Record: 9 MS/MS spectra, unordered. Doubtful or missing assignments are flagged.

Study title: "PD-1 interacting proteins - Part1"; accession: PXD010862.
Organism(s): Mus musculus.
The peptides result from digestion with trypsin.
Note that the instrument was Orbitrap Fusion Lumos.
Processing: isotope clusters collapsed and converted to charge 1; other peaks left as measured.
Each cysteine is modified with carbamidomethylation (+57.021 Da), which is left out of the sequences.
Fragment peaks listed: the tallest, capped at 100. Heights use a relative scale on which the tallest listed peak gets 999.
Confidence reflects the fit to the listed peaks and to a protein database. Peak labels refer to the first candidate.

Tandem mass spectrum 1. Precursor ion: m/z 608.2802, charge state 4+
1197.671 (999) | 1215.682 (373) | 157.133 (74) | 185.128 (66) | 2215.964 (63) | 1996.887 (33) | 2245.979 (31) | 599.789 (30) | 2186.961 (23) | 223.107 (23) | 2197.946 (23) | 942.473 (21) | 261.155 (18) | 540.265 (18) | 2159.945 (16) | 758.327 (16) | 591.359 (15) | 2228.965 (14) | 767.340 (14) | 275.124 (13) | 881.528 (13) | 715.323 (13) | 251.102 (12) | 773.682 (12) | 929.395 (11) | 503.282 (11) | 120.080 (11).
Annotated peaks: 157.133 (a2) | 185.128 (b2) | 261.155 (y2) | 503.282 (y4) | 715.323 (y6-NH3) | 2228.965 (y19-NH3) | 2245.979 (y19)
Top candidate: LASYLDKVQALEEANNDLENK and an iron(III) ion in place of three protons (+52.911 Da), position not fixed by the fragments
Assignment confidence: 0.40
Not ruled out: none of these, probability 0.60

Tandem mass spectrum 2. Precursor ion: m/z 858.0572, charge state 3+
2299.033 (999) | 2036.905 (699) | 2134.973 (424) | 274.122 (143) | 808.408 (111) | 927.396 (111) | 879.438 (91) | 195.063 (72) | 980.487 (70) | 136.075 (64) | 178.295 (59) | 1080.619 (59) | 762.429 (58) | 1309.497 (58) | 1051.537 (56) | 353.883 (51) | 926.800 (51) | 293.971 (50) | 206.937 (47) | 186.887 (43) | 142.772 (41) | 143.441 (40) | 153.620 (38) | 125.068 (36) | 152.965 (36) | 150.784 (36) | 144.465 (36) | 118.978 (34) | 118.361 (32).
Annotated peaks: 136.075 (imm(Y)) | 274.122 (b2) | 808.408 (y8) | 879.438 (y9) | 980.487 (y10) | 1051.537 (y11) | 2299.033 (y21)
Top candidate: LCY[+79.9663]VALGFEQEMATAASSSSLEK
Assignment confidence: 0.60
Not ruled out: none of these, probability 0.40

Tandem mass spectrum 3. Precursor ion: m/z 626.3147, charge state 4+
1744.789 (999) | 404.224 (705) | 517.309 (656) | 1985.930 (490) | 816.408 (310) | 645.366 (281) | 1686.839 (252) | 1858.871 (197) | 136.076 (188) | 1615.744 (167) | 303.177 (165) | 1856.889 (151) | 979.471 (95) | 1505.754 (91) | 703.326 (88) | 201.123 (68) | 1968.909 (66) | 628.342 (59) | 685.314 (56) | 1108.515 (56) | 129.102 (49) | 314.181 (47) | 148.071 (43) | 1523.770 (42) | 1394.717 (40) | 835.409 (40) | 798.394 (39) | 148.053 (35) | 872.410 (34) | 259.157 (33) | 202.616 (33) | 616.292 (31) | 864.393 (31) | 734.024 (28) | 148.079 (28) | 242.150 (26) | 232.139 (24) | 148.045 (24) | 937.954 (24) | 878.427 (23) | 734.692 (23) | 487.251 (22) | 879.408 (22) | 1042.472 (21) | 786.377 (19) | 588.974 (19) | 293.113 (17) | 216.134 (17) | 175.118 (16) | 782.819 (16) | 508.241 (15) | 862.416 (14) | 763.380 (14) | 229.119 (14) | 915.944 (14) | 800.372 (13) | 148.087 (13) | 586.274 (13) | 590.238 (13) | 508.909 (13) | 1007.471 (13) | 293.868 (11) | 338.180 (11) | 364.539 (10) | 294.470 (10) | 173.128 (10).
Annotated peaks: 136.076 (imm(Y)) | 173.128 (internal SL-CO) | 175.118 (y1) | 201.123 (internal SL) | 202.616 (y4^2) | 216.134 (b2) | 232.139 (y2) | 242.150 (internal LQ) | 259.157 (y5^2) | 293.113 (internal YQ[+0.9840]) | 303.177 (y3) | 314.181 (y6-H2O^2) | 404.224 (y4) | 487.251 (b5) | 508.241 (internal YQ[+0.9840]SK) | 517.309 (y5) | 616.292 (b6) | 628.342 (y6-NH3) | 645.366 (y6) | 685.314 (b7-H2O) | 703.326 (b7) | 734.024 (b19^3) | 798.394 (b8-H2O) | 816.408 (b8) | 835.409 (y14-NH3^2) | 979.471 (b9) | 1108.515 (b10) | 1394.717 (y12) | 1505.754 (y13-H2O) | 1523.770 (y13) | 1615.744 (b14) | 1686.839 (y14) | 1744.789 (b15) | 1968.909 (b17-NH3) | 1985.930 (b17)
Top candidate: SKAEAESLYQ[+0.9840]SKYEELQITAGR
Assignment confidence: 0.98
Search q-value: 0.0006

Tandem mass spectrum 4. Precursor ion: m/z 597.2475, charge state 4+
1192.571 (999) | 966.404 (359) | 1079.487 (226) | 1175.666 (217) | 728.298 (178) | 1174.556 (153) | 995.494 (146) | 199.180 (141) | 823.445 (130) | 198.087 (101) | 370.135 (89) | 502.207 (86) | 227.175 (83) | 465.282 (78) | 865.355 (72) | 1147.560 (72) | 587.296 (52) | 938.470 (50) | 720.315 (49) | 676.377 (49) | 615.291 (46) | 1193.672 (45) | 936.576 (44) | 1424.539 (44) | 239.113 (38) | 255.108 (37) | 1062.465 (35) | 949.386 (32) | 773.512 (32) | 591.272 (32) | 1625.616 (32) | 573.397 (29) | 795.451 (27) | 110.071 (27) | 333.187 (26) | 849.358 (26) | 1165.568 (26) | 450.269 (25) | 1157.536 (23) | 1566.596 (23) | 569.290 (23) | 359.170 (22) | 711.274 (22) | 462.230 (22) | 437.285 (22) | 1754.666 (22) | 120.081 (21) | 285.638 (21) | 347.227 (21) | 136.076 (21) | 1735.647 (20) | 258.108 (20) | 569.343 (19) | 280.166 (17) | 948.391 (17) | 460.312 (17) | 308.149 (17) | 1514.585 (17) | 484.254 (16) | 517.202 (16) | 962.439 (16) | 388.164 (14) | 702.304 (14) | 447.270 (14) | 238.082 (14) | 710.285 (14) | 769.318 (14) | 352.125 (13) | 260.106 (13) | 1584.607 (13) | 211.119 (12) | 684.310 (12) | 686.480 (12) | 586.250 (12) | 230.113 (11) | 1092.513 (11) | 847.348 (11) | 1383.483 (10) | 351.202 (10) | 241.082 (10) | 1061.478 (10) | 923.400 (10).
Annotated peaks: 260.106 (b2) | 333.187 (y3) | 388.164 (b3) | 462.230 (y4) | 502.207 (b4) | 587.296 (a5) | 591.272 (y5) | 615.291 (b5) | 702.304 (y6-H2O) | 720.315 (y6) | 849.358 (y7) | 962.439 (y8) | 1383.483 (y11-H2O) | 1424.539 (b11) | 1514.585 (y12) | 1625.616 (y13-H2O) | 1754.666 (y14-NH3)
Top candidate: MQQNIQELEEQLEEEESAR with an iron(III) ion in place of three protons (+52.911 Da) (unlocalised)
Assignment confidence: 0.40
Not ruled out: none of these, probability 0.60

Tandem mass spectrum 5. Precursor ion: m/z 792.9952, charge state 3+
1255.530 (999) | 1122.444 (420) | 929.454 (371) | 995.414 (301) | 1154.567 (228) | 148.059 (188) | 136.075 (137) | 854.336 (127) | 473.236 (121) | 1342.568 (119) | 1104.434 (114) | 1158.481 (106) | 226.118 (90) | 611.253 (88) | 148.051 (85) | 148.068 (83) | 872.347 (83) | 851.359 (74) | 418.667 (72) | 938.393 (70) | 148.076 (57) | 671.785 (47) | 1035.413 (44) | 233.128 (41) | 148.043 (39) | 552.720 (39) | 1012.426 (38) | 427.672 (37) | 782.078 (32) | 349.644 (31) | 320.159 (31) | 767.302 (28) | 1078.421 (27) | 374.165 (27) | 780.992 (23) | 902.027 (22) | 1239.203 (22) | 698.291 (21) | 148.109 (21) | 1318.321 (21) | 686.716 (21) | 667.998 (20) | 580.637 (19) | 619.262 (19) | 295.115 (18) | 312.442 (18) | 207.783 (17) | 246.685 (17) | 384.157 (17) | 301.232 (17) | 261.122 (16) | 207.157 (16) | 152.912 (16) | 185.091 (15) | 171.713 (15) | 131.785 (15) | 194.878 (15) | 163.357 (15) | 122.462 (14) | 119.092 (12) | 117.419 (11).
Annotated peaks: 136.075 (imm(Y)) | 185.091 (internal SP) | 233.128 (internal PY-CO) | 261.122 (internal PY) | 349.644 (b8^2) | 384.157 (b9-H2O^2) | 427.672 (b10-H2O^2) | 552.720 (b12-H2O^2) | 611.253 (b7) | 619.262 (y12-H2O^2) | 671.785 (y13^2) | 698.291 (b8) | 767.302 (b9-H2O) | 851.359 (y8) | 854.336 (b10-H2O) | 872.347 (b10) | 938.393 (y9) | 995.414 (y10) | 1035.413 (b11) | 1104.434 (b12-H2O) | 1122.444 (b12) | 1158.481 (y11) | 1255.530 (y12) | 1342.568 (y13)
Top candidate: HGSGSGQSSSYSPYGSGSGWSSS[+27.9949]R
Assignment confidence: 0.10
Not ruled out: HGSGSGQSSSYSPYGSGS[+27.9949]GWSSSR, probability 0.10; HGSGSGQSSSYSPYGSGSGWS[+27.9949]SSR, probability 0.10; HGSGSGQSSSYSPYGSGSGWSS[+27.9949]SR, probability 0.10; none of these, probability 0.60
Localization is not certain.

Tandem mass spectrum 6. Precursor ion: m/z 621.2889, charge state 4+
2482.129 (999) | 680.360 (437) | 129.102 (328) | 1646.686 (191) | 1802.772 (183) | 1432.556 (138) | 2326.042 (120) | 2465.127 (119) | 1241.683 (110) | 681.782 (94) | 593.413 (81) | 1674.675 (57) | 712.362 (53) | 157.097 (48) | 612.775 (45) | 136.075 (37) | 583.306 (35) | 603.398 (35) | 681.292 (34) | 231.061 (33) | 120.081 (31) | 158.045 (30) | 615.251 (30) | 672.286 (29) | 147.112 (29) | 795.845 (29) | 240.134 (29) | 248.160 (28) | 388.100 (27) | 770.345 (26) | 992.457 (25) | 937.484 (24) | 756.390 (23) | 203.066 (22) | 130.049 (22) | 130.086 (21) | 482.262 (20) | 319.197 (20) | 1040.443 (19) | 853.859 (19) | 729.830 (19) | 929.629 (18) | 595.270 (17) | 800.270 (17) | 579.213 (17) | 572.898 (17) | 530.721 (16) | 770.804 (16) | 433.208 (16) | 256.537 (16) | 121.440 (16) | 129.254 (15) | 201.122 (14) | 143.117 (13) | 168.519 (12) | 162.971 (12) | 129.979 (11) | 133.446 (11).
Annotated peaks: 120.081 (imm(F)) | 129.102 (a2) | 130.086 (y1-NH3) | 136.075 (imm(Y)) | 147.112 (y1) | 157.097 (b2) | 248.160 (y2) | 319.197 (y3) | 433.208 (internal FIGD) | 482.262 (y4) | 583.306 (y5) | 680.360 (y6) | 800.270 (b7) | 1432.556 (b13) | 1646.686 (a15) | 1674.675 (b15) | 1802.772 (b16) | 2326.042 (y20) | 2482.129 (prec)
Top candidate: GVDDLDFFIGDEAIEKPTYATK plus a calcium ion in place of two protons (+37.947 Da), site not determined
Assignment confidence: 0.90

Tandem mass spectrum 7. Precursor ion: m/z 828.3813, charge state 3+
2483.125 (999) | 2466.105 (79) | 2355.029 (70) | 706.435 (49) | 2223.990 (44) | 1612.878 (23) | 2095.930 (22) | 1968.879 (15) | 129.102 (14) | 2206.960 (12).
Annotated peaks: 2095.930 (y17) | 2206.960 (y18-NH3) | 2223.990 (y18) | 2355.029 (y19) | 2483.125 (prec)
Top candidate: KMQQNIQELEEQLEEEESAR + a sodium ion in place of a proton (+21.982 Da) (site open)
Assignment confidence: 0.40
Not ruled out: none of these, probability 0.60

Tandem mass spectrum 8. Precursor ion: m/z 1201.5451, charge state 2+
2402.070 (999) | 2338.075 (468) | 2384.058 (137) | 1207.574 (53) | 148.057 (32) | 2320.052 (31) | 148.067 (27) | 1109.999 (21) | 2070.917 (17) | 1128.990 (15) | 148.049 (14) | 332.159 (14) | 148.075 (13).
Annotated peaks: 332.159 (b3) | 1207.574 (y10) | 2070.917 (y18) | 2402.070 (prec)
Top candidate: PSFLGM[+15.9949]ESCGIHETTFNSIMK
Assignment confidence: 0.60
Not ruled out: none of these, probability 0.40

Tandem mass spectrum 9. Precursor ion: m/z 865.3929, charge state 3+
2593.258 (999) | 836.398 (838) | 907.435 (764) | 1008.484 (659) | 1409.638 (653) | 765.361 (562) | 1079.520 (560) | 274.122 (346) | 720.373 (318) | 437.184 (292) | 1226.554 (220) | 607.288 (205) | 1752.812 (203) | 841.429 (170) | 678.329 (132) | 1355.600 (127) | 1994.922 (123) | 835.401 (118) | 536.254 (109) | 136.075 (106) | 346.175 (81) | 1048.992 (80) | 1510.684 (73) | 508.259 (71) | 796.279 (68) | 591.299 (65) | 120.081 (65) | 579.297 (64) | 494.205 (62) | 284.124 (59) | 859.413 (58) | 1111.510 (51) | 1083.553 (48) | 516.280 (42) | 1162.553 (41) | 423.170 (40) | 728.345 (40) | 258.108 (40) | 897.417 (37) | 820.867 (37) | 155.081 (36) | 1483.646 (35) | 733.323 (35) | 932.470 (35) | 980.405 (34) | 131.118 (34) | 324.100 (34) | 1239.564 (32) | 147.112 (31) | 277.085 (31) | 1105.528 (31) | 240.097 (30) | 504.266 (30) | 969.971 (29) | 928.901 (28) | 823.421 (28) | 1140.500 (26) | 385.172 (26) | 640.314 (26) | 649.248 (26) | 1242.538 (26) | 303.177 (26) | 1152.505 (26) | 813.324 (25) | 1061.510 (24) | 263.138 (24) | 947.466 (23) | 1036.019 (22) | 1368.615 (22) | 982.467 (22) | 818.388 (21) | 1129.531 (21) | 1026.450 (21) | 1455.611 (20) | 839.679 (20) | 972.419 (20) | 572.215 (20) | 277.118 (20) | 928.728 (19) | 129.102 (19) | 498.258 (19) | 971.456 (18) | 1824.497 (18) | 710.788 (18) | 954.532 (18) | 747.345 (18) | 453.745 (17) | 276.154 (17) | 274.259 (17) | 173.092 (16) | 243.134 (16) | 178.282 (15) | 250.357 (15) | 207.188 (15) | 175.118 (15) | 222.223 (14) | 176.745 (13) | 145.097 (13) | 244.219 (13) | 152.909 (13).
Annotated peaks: 120.081 (imm(F)) | 129.102 (y1-H2O) | 136.075 (imm(Y)) | 145.097 (internal AT-CO) | 147.112 (y1) | 155.081 (internal AT-H2O) | 173.092 (internal AT) | 240.097 (internal EQ-H2O) | 243.134 (internal LE) | 258.108 (internal EQ) | 263.138 (internal YV) | 274.122 (b2) | 276.154 (y2) | 277.085 (internal EM[+15.9949]) | 277.118 (internal FE) | 324.100 (internal CY) | 423.170 (internal CYV) | 437.184 (b3) | 494.205 (internal CYVA) | 504.266 (y4) | 508.259 (a4) | 536.254 (b4) | 579.297 (a5) | 591.299 (y5) | 607.288 (b5) | 678.329 (y6) | 720.373 (b6) | 733.323 (y14-H2O^2) | 747.345 (y7-H2O) | 765.361 (y7) | 818.388 (y8-H2O) | 835.401 (b7) | 836.398 (y8) | 907.435 (y9) | 928.901 (y17-H2O^2) | 982.467 (b8) | 1008.484 (y10) | 1061.510 (y11-H2O) | 1079.520 (y11) | 1111.510 (b9) | 1152.505 (y21-NH3^2) | 1162.553 (y12-CH4SO) | 1226.554 (y12) | 1239.564 (b10) | 1355.600 (y13) | 1368.615 (b11) | 1483.646 (y14) | 1994.922 (y19-CH4SO)
Top candidate: LCYVALDFEQEM[+15.9949]ATAASSSS[+27.9949]LEK
Assignment confidence: 0.85
Not ruled out: none of these, probability 0.15
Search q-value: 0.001